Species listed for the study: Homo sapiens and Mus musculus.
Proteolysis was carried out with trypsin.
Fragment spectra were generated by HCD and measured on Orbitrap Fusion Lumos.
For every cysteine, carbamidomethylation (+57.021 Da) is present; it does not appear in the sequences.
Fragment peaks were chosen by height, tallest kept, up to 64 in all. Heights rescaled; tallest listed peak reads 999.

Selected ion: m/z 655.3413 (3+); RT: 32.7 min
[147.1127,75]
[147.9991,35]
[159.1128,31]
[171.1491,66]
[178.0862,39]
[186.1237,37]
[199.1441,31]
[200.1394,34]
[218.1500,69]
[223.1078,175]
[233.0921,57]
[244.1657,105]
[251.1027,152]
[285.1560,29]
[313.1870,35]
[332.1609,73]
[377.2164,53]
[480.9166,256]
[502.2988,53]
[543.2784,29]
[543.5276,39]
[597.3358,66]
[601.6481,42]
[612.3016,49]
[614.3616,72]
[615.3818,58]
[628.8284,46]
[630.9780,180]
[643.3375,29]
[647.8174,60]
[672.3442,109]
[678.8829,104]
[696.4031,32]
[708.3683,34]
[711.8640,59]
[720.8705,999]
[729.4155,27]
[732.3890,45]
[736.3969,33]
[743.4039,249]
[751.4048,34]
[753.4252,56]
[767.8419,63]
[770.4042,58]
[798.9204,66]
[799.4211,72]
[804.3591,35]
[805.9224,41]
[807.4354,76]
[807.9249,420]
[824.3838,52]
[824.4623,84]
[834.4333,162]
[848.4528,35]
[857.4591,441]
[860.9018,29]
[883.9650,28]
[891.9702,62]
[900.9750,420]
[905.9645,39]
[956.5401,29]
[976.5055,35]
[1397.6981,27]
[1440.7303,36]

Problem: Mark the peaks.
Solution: y(1) = 147.1127, y(3)^2 = 159.1128, y(2)-H2O = 200.1394, y(2) = 218.1500, a(2) = 223.1078, b(2)-H2O = 233.0921, b(2) = 251.1027, int ANV = 285.1560, b(3)-H2O = 332.1609, y(5) = 502.2988, y(12)^2 = 614.3616, y(6) = 615.3818, y(13)^2 = 678.8829, y(14)^2 = 743.4039, y(15)-H2O^2 = 798.9204, y(15)-H2O^2 isotope = 799.4211, y(15)^2 = 807.9249, y(16)-H2O^2 = 848.4528, y(16)^2 = 857.4591, y(17)-H2O^2 = 891.9702, y(17)^2 = 900.9750

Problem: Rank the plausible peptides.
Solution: YSVEEEQRAGTVIANVAK 0.99

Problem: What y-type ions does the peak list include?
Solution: y1, y2, y3, y5, y6, y12, y13, y14, y15, y16 and y17.